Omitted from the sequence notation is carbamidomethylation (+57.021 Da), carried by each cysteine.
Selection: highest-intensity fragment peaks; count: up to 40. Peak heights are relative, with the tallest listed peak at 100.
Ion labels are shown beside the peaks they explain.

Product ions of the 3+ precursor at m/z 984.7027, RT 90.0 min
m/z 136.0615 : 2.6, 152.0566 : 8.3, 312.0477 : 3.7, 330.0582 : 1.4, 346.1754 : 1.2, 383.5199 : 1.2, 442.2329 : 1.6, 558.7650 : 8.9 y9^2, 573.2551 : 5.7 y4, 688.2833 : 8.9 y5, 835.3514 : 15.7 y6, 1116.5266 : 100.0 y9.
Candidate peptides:
1. EGGIDVS(ph)DS(ph)DDEDDNLPAIFDTCHR: possible, 60%
Observed mass: 2951.086 Da

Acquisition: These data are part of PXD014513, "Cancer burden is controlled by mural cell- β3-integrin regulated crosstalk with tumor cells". Material from Mus musculus was analysed. The sample: extract: TiO2 phosphopeptide enrichment. Protease used: trypsin. Instrument | Q Exactive Plus.